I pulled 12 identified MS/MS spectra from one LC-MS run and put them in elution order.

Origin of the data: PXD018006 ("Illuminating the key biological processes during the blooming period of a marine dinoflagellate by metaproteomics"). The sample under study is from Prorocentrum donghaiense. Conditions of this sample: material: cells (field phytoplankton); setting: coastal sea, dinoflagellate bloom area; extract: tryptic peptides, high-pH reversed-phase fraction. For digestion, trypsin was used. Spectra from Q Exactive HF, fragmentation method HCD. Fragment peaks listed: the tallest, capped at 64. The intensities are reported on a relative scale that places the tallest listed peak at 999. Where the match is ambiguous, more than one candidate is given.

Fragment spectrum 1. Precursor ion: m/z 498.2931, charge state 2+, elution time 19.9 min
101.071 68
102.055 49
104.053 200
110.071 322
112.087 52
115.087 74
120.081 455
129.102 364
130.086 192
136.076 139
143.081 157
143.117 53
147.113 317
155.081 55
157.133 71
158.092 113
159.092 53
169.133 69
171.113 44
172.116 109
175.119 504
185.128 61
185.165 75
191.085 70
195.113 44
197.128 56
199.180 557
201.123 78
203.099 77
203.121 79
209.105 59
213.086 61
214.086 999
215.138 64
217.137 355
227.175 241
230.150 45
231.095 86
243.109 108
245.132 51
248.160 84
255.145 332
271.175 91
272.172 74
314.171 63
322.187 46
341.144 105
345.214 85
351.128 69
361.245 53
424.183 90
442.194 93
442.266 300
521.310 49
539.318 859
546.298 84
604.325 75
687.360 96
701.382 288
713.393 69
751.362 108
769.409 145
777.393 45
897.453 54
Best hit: LLTEPPPTK (confident)
Molecular formula: C46H78N10O14
Calculated mass: 994.5699 Da
Precursor error: +1.8 ppm
Cleavages seen: 6 of 8
Observed mass: 994.572 Da
Residues whose order the peaks leave open: T3-E4
Peak identities:
101.071 68 ?
102.055 49 imm E
104.053 200 ?
110.071 322 ?
112.087 52 ?
115.087 74 ?
120.081 455 ?
129.102 364 y1-H2O
130.086 192 y1-NH3
136.076 139 ?
143.081 157 ?
143.117 53 ?
147.113 317 y1
155.081 55 ?
157.133 71 ?
158.092 113 ?
159.092 53 ?
169.133 69 ?
171.113 44 ?
172.116 109 ?
175.119 504 ?
185.128 61 ?
185.165 75 ?
191.085 70 ?
195.113 44 ?
197.128 56 ?
199.180 557 a2
201.123 78 ?
203.099 77 ?
203.121 79 ?
209.105 59 ?
213.086 61 ?
214.086 999 ?
215.138 64 ?
217.137 355 ?
227.175 241 b2
230.150 45 y2-H2O
231.095 86 ?
243.109 108 ?
245.132 51 ?
248.160 84 y2
255.145 332 ?
271.175 91 ?
272.172 74 ?
314.171 63 ?
322.187 46 ?
341.144 105 ?
345.214 85 y3
351.128 69 ?
361.245 53 ?
424.183 90 ?
442.194 93 ?
442.266 300 y4
521.310 49 y5-H2O
539.318 859 y5
546.298 84 ?
604.325 75 ?
687.360 96 ?
701.382 288 ?
713.393 69 ?
751.362 108 ?
769.409 145 y7
777.393 45 ?
897.453 54 ?

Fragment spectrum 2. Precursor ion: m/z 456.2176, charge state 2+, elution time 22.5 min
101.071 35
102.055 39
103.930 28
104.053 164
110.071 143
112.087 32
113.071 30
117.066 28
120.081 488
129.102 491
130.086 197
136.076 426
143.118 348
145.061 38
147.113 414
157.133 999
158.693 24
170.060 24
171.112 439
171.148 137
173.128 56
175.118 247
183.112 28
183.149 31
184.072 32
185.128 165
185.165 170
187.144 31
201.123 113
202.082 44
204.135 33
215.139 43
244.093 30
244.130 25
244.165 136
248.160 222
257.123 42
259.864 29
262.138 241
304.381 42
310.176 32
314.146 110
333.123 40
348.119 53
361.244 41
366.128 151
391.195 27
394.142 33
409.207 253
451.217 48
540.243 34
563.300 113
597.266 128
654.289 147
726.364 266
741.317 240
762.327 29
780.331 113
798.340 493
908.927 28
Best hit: LGSGGMFDK (confident)
Molecular formula: C39H62N10O13S
Calculated mass: 910.4219 Da
Precursor error: -1.3 ppm
Cleavages seen: 8 of 8
Observed mass: 910.421 Da
Residues whose order the peaks leave open: none
Peak identities:
101.071 35 ?
102.055 39 ?
103.930 28 ?
104.053 164 imm M
110.071 143 ?
112.087 32 ?
113.071 30 ?
117.066 28 int GS-CO
120.081 488 imm F
129.102 491 y1-H2O
130.086 197 y1-NH3
136.076 426 ?
143.118 348 a2
145.061 38 int GS
147.113 414 y1
157.133 999 ?
158.693 24 ?
170.060 24 ?
171.112 439 b2
171.148 137 ?
173.128 56 ?
175.118 247 ?
183.112 28 ?
183.149 31 ?
184.072 32 int GSG-H2O
185.128 165 ?
185.165 170 ?
187.144 31 ?
201.123 113 ?
202.082 44 int GSG
204.135 33 ?
215.139 43 ?
244.093 30 ?
244.130 25 y2-H2O
244.165 136 ?
248.160 222 ?
257.123 42 ?
259.864 29 ?
262.138 241 y2
304.381 42 ?
310.176 32 ?
314.146 110 ?
333.123 40 int SGGM
348.119 53 ?
361.244 41 ?
366.128 151 ?
391.195 27 y3-H2O
394.142 33 int MFD
409.207 253 y3
451.217 48 ?
540.243 34 y4
563.300 113 ?
597.266 128 y5
654.289 147 y6
726.364 266 ?
741.317 240 y7
762.327 29 ?
780.331 113 y8-H2O
798.340 493 y8
908.927 28 ?

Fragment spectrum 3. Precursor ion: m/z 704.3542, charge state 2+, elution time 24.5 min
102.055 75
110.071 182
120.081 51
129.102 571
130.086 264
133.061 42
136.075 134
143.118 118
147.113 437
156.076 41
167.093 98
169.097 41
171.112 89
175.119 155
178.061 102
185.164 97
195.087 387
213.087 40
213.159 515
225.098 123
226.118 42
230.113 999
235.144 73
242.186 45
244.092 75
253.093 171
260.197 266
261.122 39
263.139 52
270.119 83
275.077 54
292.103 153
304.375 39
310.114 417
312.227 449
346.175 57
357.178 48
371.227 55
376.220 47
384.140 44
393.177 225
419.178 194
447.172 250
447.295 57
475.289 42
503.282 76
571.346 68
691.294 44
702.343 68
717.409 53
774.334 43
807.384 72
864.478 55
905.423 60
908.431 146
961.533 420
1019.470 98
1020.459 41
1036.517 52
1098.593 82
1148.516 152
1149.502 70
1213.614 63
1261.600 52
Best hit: GHDHPFTLNELK (confident)
Molecular formula: C63H94N18O19
Calculated mass: 1406.6943 Da
Precursor error: -0.3 ppm
Cleavages seen: 9 of 11
Observed mass: 1406.694 Da
Residues whose order the peaks leave open: G1-H2, T7-L8
Peak identities:
102.055 75 imm E
110.071 182 imm H
120.081 51 imm F
129.102 571 y1-H2O
130.086 264 y1-NH3
133.061 42 ?
136.075 134 ?
143.118 118 ?
147.113 437 y1
156.076 41 ?
167.093 98 a2
169.097 41 ?
171.112 89 ?
175.119 155 ?
178.061 102 ?
185.164 97 ?
195.087 387 b2
213.087 40 ?
213.159 515 ?
225.098 123 int HD-CO
226.118 42 ?
230.113 999 ?
235.144 73 ?
242.186 45 y2-H2O
244.092 75 int NE
253.093 171 int HD
260.197 266 y2
261.122 39 ?
263.139 52 ?
270.119 83 ?
275.077 54 ?
292.103 153 b3-H2O
304.375 39 ?
310.114 417 b3
312.227 449 ?
346.175 57 int PFT
357.178 48 int LNE
371.227 55 y3-H2O
376.220 47 ?
384.140 44 ?
393.177 225 ?
419.178 194 a4
447.172 250 b4
447.295 57 ?
475.289 42 ?
503.282 76 y4
571.346 68 ?
691.294 44 b6
702.343 68 int PFTLNE
717.409 53 y6
774.334 43 b7-H2O
807.384 72 ?
864.478 55 y7
905.423 60 b8
908.431 146 ?
961.533 420 y8
1019.470 98 b9
1020.459 41 ?
1036.517 52 ?
1098.593 82 y9
1148.516 152 b10
1149.502 70 ?
1213.614 63 y10
1261.600 52 b11

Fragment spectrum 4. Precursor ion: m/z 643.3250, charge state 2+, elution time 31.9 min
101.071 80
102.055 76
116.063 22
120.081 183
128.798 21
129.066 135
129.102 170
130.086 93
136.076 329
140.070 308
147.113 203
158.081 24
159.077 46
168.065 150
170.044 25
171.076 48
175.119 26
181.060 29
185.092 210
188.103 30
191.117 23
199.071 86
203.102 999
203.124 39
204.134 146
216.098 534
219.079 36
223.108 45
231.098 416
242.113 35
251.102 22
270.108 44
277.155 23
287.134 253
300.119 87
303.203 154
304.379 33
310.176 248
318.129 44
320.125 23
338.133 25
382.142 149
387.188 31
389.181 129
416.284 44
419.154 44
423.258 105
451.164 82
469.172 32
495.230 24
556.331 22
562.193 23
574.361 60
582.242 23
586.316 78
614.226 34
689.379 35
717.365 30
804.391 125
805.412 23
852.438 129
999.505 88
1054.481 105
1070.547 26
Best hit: TNAFYDSAIVGK (confident)
Molecular formula: C58H88N14O19
Calculated mass: 1284.6350 Da
Precursor error: +0.3 ppm
Cleavages seen: 9 of 11
Observed mass: 1284.635 Da
Residues whose order the peaks leave open: T1-N2, S7-A8
Peak identities:
101.071 80 ?
102.055 76 ?
116.063 22 ?
120.081 183 imm F
128.798 21 ?
129.066 135 ?
129.102 170 y1-H2O
130.086 93 y1-NH3
136.076 329 imm Y
140.070 308 ?
147.113 203 y1
158.081 24 ?
159.077 46 ?
168.065 150 ?
170.044 25 ?
171.076 48 ?
175.119 26 ?
181.060 29 ?
185.092 210 ?
188.103 30 a2
191.117 23 ?
199.071 86 b2-NH3
203.102 999 ?
203.124 39 ?
204.134 146 y2
216.098 534 b2
219.079 36 ?
223.108 45 ?
231.098 416 ?
242.113 35 ?
251.102 22 ?
270.108 44 b3-NH3
277.155 23 ?
287.134 253 b3
300.119 87 ?
303.203 154 y3
304.379 33 ?
310.176 248 ?
318.129 44 ?
320.125 23 ?
338.133 25 ?
382.142 149 ?
387.188 31 int DSAI
389.181 129 ?
416.284 44 y4
419.154 44 ?
423.258 105 ?
451.164 82 ?
469.172 32 ?
495.230 24 ?
556.331 22 ?
562.193 23 ?
574.361 60 y6
582.242 23 ?
586.316 78 ?
614.226 34 ?
689.379 35 y7
717.365 30 ?
804.391 125 ?
805.412 23 ?
852.438 129 y8
999.505 88 y9
1054.481 105 ?
1070.547 26 y10

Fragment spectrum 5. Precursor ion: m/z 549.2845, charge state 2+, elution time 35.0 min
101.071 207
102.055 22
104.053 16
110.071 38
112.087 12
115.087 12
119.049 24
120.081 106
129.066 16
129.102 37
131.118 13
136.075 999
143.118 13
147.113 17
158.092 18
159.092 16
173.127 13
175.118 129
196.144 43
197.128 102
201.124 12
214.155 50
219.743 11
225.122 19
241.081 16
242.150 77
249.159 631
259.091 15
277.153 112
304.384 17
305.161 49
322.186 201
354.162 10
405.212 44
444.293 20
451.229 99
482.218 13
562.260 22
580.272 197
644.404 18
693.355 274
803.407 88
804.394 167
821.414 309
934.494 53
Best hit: YLQIEEFR (confident)
Molecular formula: C51H76N12O15
Calculated mass: 1096.5553 Da
Precursor error: -0.8 ppm
Cleavages seen: 7 of 7
Observed mass: 1096.554 Da
Residues whose order the peaks leave open: none
Peak identities:
101.071 207 imm Q
102.055 22 imm E
104.053 16 ?
110.071 38 ?
112.087 12 imm R-NH3
115.087 12 ?
119.049 24 ?
120.081 106 imm F
129.066 16 ?
129.102 37 ?
131.118 13 ?
136.075 999 imm Y
143.118 13 ?
147.113 17 ?
158.092 18 y1-NH3
159.092 16 ?
173.127 13 ?
175.118 129 y1
196.144 43 ?
197.128 102 ?
201.124 12 ?
214.155 50 int LQ-CO
219.743 11 ?
225.122 19 ?
241.081 16 int EE-H2O
242.150 77 int LQ
249.159 631 a2
259.091 15 int EE
277.153 112 b2
304.384 17 ?
305.161 49 y2-NH3
322.186 201 y2
354.162 10 ?
405.212 44 b3
444.293 20 ?
451.229 99 y3
482.218 13 ?
562.260 22 y4-H2O
580.272 197 y4
644.404 18 ?
693.355 274 y5
803.407 88 y6-H2O
804.394 167 y6-NH3
821.414 309 y6
934.494 53 y7

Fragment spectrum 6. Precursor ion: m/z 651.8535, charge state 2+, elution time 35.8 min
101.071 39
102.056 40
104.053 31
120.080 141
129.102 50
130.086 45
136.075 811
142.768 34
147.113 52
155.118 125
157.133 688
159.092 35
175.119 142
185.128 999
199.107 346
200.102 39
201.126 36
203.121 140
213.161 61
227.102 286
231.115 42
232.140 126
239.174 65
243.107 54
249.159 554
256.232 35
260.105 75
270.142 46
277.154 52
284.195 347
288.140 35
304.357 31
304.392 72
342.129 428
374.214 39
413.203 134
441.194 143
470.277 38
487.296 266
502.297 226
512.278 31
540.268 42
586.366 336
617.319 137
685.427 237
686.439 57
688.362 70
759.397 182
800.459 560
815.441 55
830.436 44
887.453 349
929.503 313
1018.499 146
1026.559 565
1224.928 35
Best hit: YLPEDVVLQAR (confident)
Molecular formula: C59H95N15O18
Calculated mass: 1301.6980 Da
Precursor error: -4.2 ppm
Cleavages seen: 8 of 10
Observed mass: 1301.692 Da
Residues whose order the peaks leave open: Y1-L2, Q9-A10
Peak identities:
101.071 39 imm Q
102.056 40 imm E
104.053 31 ?
120.080 141 ?
129.102 50 ?
130.086 45 ?
136.075 811 imm Y
142.768 34 ?
147.113 52 ?
155.118 125 ?
157.133 688 ?
159.092 35 ?
175.119 142 y1
185.128 999 ?
199.107 346 ?
200.102 39 ?
201.126 36 ?
203.121 140 ?
213.161 61 ?
227.102 286 ?
231.115 42 ?
232.140 126 ?
239.174 65 ?
243.107 54 ?
249.159 554 a2
256.232 35 ?
260.105 75 ?
270.142 46 ?
277.154 52 b2
284.195 347 ?
288.140 35 ?
304.357 31 ?
304.392 72 ?
342.129 428 int PED
374.214 39 b3
413.203 134 ?
441.194 143 int PEDV
470.277 38 y4-NH3
487.296 266 y4
502.297 226 ?
512.278 31 ?
540.268 42 int PEDVV
586.366 336 y5
617.319 137 ?
685.427 237 y6
686.439 57 ?
688.362 70 ?
759.397 182 ?
800.459 560 y7
815.441 55 ?
830.436 44 ?
887.453 349 ?
929.503 313 b8
1018.499 146 ?
1026.559 565 y9
1224.928 35 ?

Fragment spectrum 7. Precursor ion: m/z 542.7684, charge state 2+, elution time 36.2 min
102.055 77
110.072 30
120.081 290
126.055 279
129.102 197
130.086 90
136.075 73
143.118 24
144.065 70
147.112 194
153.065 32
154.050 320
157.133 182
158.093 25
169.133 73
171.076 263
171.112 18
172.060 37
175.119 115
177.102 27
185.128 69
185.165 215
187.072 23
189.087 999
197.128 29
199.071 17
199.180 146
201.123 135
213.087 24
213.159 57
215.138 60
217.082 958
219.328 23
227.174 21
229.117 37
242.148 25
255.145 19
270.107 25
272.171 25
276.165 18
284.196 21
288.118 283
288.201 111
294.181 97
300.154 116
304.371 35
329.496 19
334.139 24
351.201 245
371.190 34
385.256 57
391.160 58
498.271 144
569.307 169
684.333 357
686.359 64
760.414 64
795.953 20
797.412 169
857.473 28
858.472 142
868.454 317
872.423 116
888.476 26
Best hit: SEAIDAFGFK (confident)
Molecular formula: C50H73N11O16
Calculated mass: 1083.5237 Da
Precursor error: -1.3 ppm
Cleavages seen: 8 of 9
Observed mass: 1083.522 Da
Residues whose order the peaks leave open: S1-E2
Peak identities:
102.055 77 imm E
110.072 30 ?
120.081 290 imm F
126.055 279 ?
129.102 197 y1-H2O
130.086 90 y1-NH3
136.075 73 ?
143.118 24 ?
144.065 70 ?
147.112 194 y1
153.065 32 ?
154.050 320 ?
157.133 182 int AI-CO
158.093 25 ?
169.133 73 ?
171.076 263 ?
171.112 18 ?
172.060 37 ?
175.119 115 ?
177.102 27 ?
185.128 69 int AI
185.165 215 ?
187.072 23 int DA
189.087 999 a2
197.128 29 ?
199.071 17 b2-H2O
199.180 146 ?
201.123 135 int ID-CO
213.087 24 ?
213.159 57 ?
215.138 60 ?
217.082 958 b2
219.328 23 ?
227.174 21 ?
229.117 37 int ID
242.148 25 ?
255.145 19 ?
270.107 25 b3-H2O
272.171 25 ?
276.165 18 ?
284.196 21 ?
288.118 283 b3
288.201 111 ?
294.181 97 y2
300.154 116 int AID
304.371 35 ?
329.496 19 ?
334.139 24 int DAF
351.201 245 y3
371.190 34 int AIDA
385.256 57 ?
391.160 58 int DAFG
498.271 144 y4
569.307 169 y5
684.333 357 y6
686.359 64 ?
760.414 64 ?
795.953 20 ?
797.412 169 y7
857.473 28 ?
858.472 142 ?
868.454 317 y8
872.423 116 ?
888.476 26 ?

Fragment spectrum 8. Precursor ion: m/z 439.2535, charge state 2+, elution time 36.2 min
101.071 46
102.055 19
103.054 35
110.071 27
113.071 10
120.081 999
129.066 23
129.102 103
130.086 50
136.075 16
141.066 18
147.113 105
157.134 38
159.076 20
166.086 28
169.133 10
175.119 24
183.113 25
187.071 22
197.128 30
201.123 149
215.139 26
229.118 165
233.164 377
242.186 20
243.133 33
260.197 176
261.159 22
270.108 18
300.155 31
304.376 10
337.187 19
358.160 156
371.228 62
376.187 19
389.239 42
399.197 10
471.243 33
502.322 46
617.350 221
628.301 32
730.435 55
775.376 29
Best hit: FIDIELK (confident)
Molecular formula: C42H68N8O12
Calculated mass: 876.4957 Da
Precursor error: -3.7 ppm
Cleavages seen: 6 of 6
Observed mass: 876.492 Da
Residues whose order the peaks leave open: none
Peak identities:
101.071 46 ?
102.055 19 imm E
103.054 35 ?
110.071 27 ?
113.071 10 ?
120.081 999 imm F
129.066 23 ?
129.102 103 y1-H2O
130.086 50 y1-NH3
136.075 16 ?
141.066 18 ?
147.113 105 y1
157.134 38 ?
159.076 20 ?
166.086 28 ?
169.133 10 ?
175.119 24 ?
183.113 25 ?
187.071 22 ?
197.128 30 ?
201.123 149 int ID-CO
215.139 26 int IE-CO
229.118 165 int ID
233.164 377 a2
242.186 20 y2-H2O
243.133 33 int IE
260.197 176 y2
261.159 22 b2
270.108 18 ?
300.155 31 ?
304.376 10 ?
337.187 19 ?
358.160 156 int DIE
371.228 62 y3-H2O
376.187 19 b3
389.239 42 y3
399.197 10 ?
471.243 33 int IDIE
502.322 46 y4
617.350 221 y5
628.301 32 ?
730.435 55 y6
775.376 29 ?

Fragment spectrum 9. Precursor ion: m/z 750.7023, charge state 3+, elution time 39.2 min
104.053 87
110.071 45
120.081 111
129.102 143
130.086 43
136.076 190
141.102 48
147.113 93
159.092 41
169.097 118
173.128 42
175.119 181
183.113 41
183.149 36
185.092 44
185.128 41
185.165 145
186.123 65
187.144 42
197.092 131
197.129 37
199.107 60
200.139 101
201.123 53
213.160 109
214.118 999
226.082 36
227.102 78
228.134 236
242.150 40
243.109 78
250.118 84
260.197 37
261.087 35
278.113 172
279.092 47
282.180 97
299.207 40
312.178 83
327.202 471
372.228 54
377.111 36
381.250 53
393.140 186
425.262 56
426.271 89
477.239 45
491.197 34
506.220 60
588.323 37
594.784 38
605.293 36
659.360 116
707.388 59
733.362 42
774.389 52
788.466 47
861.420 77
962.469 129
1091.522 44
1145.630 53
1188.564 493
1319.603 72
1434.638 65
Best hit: VNIVINYDMPETSDAYLHR (confident)
Molecular formula: C99H152N26O32S
Calculated mass: 2249.0787 Da
Precursor error: +2.8 ppm
Cleavages seen: 14 of 18
Observed mass: 2249.085 Da
Residues whose order the peaks leave open: V1-N2, I5-Y7, P10-E11
Peak identities:
104.053 87 imm M
110.071 45 imm H
120.081 111 ?
129.102 143 ?
130.086 43 ?
136.076 190 imm Y
141.102 48 ?
147.113 93 ?
159.092 41 ?
169.097 118 ?
173.128 42 ?
175.119 181 y1
183.113 41 ?
183.149 36 ?
185.092 44 ?
185.128 41 ?
185.165 145 int IV-CO
186.123 65 a2
187.144 42 ?
197.092 131 b2-NH3
197.129 37 ?
199.107 60 int PE-CO
200.139 101 int NI-CO
201.123 53 ?
213.160 109 int IV
214.118 999 b2
226.082 36 ?
227.102 78 int PE
228.134 236 int NI
242.150 40 ?
243.109 78 ?
250.118 84 int NY-CO
260.197 37 ?
261.087 35 ?
278.113 172 int NY
279.092 47 ?
282.180 97 ?
299.207 40 a3
312.178 83 y2
327.202 471 b3
372.228 54 ?
377.111 36 ?
381.250 53 ?
393.140 186 int NYD
425.262 56 y3
426.271 89 b4
477.239 45 ?
491.197 34 ?
506.220 60 int INYD
588.323 37 y4
594.784 38 y10(2+)
605.293 36 ?
659.360 116 y5
707.388 59 ?
733.362 42 ?
774.389 52 y6
788.466 47 ?
861.420 77 y7
962.469 129 y8
1091.522 44 ?
1145.630 53 ?
1188.564 493 y10
1319.603 72 y11
1434.638 65 y12

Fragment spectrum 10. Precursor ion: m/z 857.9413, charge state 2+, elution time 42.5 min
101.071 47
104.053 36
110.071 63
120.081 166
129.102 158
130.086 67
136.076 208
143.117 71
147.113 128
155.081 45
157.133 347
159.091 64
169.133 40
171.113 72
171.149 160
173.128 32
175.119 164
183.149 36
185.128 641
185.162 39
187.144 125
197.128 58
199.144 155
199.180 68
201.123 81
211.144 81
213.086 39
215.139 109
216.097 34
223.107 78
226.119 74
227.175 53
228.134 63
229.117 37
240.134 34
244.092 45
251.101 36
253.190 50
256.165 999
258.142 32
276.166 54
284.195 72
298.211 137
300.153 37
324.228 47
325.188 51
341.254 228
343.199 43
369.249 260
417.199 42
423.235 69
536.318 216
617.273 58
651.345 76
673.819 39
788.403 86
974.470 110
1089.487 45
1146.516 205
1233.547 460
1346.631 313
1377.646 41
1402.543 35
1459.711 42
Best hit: ALAILSGDDAHDLFTR (confident)
Molecular formula: C75H119N21O25
Calculated mass: 1713.8686 Da
Precursor error: -0.3 ppm
Cleavages seen: 13 of 15
Observed mass: 1713.868 Da
Residues whose order the peaks leave open: A1-L2, D9-A10
Peak identities:
101.071 47 ?
104.053 36 ?
110.071 63 imm H
120.081 166 imm F
129.102 158 ?
130.086 67 ?
136.076 208 ?
143.117 71 ?
147.113 128 ?
155.081 45 ?
157.133 347 a2
159.091 64 ?
169.133 40 ?
171.113 72 ?
171.149 160 ?
173.128 32 int LS-CO
175.119 164 y1
183.149 36 ?
185.128 641 b2
185.162 39 ?
187.144 125 ?
197.128 58 ?
199.144 155 ?
199.180 68 int IL-CO
201.123 81 int LS
211.144 81 ?
213.086 39 ?
215.139 109 ?
216.097 34 ?
223.107 78 ?
226.119 74 ?
227.175 53 int IL
228.134 63 ?
229.117 37 int DL
240.134 34 int LSG-H2O
244.092 45 ?
251.101 36 ?
253.190 50 ?
256.165 999 b3
258.142 32 int LSG
276.166 54 y2
284.195 72 ?
298.211 137 int LAI
300.153 37 ?
324.228 47 ?
325.188 51 ?
341.254 228 a4
343.199 43 ?
369.249 260 b4
417.199 42 ?
423.235 69 y3
536.318 216 y4
617.273 58 y11(2+)
651.345 76 y5
673.819 39 y12(2+)
788.403 86 y6
974.470 110 y8
1089.487 45 y9
1146.516 205 y10
1233.547 460 y11
1346.631 313 y12
1377.646 41 ?
1402.543 35 ?
1459.711 42 y13

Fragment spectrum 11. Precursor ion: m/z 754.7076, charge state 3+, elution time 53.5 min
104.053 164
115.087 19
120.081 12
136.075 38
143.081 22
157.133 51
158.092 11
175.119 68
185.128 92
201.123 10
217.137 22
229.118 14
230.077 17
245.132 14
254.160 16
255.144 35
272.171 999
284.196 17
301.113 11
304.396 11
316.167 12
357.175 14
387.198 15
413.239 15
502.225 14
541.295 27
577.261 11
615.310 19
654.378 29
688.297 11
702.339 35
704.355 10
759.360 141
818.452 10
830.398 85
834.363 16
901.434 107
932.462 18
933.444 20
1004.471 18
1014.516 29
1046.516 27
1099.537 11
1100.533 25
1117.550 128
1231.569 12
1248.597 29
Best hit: IAVEQLYDNAMIAAGSLDDPR (confident)
Molecular formula: C97H156N26O34S
Calculated mass: 2261.0998 Da
Precursor error: +0.5 ppm
Cleavages seen: 18 of 20
Observed mass: 2261.101 Da
Residues whose order the peaks leave open: I1-A2, Y7-D8
Peak identities:
104.053 164 imm M
115.087 19 int AA-CO
120.081 12 ?
136.075 38 imm Y
143.081 22 int AA
157.133 51 a2
158.092 11 y1-NH3
175.119 68 y1
185.128 92 b2
201.123 10 int SL
217.137 22 int MI-CO
229.118 14 int VE
230.077 17 int DN
245.132 14 int MI
254.160 16 y2-H2O
255.144 35 y2-NH3
272.171 999 y2
284.196 17 b3
301.113 11 int DNA
304.396 11 ?
316.167 12 int AMI
357.175 14 int VEQ
387.198 15 y3
413.239 15 b4
502.225 14 y4
541.295 27 b5
577.261 11 ?
615.310 19 y5
654.378 29 b6
688.297 11 ?
702.339 35 y6
704.355 10 ?
759.360 141 y7
818.452 10 ?
830.398 85 y8
834.363 16 ?
901.434 107 y9
932.462 18 b8
933.444 20 ?
1004.471 18 ?
1014.516 29 y10
1046.516 27 b9
1099.537 11 b10-H2O
1100.533 25 b10-NH3
1117.550 128 b10
1231.569 12 b11-NH3
1248.597 29 b11

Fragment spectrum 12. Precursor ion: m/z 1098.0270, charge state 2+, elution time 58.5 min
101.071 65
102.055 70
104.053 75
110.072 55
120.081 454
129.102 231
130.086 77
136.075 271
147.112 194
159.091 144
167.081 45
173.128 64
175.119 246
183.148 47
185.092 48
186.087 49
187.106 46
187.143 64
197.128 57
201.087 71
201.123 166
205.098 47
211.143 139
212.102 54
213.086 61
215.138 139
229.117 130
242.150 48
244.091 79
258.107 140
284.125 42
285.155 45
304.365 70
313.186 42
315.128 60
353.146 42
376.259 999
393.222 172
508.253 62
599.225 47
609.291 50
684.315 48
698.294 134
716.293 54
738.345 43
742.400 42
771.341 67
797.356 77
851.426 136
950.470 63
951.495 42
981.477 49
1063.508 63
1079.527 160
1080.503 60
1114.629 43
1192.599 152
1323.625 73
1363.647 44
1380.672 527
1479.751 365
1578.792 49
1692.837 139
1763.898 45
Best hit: GMGGEAGGVVGMLEVIETDFAR (confident)
Molecular formula: C93H151N25O32S2
Calculated mass: 2194.0398 Da
Precursor error: -0.2 ppm
Cleavages seen: 15 of 21
Observed mass: 2194.039 Da
Residues whose order the peaks leave open: G1-E5, F20-A21
Peak identities:
101.071 65 ?
102.055 70 imm E
104.053 75 imm M
110.072 55 ?
120.081 454 imm F
129.102 231 ?
130.086 77 ?
136.075 271 ?
147.112 194 ?
159.091 144 ?
167.081 45 ?
173.128 64 ?
175.119 246 y1
183.148 47 ?
185.092 48 ?
186.087 49 int AGG
187.106 46 ?
187.143 64 ?
197.128 57 ?
201.087 71 int EA
201.123 166 int EV-CO
205.098 47 ?
211.143 139 ?
212.102 54 ?
213.086 61 ?
215.138 139 ?
229.117 130 int EV
242.150 48 ?
244.091 79 int GGE
258.107 140 int GEA
284.125 42 ?
285.155 45 int AGGV
304.365 70 ?
313.186 42 int GGVV
315.128 60 int GGEA
353.146 42 ?
376.259 999 ?
393.222 172 y3
508.253 62 y4
599.225 47 b8-H2O
609.291 50 y5
684.315 48 ?
698.294 134 b9-H2O
716.293 54 b9
738.345 43 y6
742.400 42 ?
771.341 67 ?
797.356 77 b10-H2O
851.426 136 y7
950.470 63 y8
951.495 42 ?
981.477 49 ?
1063.508 63 ?
1079.527 160 y9
1080.503 60 ?
1114.629 43 ?
1192.599 152 y10
1323.625 73 y11
1363.647 44 y12-NH3
1380.672 527 y12
1479.751 365 y13
1578.792 49 y14
1692.837 139 y16
1763.898 45 y17